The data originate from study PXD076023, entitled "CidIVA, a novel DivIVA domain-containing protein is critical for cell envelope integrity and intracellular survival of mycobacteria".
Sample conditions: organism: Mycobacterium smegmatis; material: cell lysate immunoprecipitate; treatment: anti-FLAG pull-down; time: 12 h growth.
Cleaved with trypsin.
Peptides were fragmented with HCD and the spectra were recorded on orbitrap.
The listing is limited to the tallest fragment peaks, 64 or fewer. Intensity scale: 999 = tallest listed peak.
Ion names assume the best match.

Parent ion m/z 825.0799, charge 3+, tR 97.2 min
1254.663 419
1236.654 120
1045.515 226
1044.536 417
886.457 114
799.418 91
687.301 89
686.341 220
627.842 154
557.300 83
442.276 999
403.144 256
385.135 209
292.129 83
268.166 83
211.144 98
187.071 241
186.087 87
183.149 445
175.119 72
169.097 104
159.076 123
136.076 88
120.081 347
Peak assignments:
120.081,Imm-F
159.076,a2
169.097,internal AP
175.119,y1
183.149,internal PL-CO
186.087,internal NA
187.071,b2
211.144,internal PL
268.166,internal VAP
292.129,internal SGF
385.135,b4-H2O
403.144,b4
442.276,y4
557.300,y5
627.842,y12^2+
686.341,y6
687.301,b7
799.418,y7
886.457,y8
1044.536,y10
1236.654,y12-H2O
1254.663,y12
Match: DADTVNAASGFVAPLGTSIEDPVAR
Probability: 90%
Modified residues: none | Bonds covered: 11 of 24 | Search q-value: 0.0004 | Precursor neutral mass: 2472.218 Da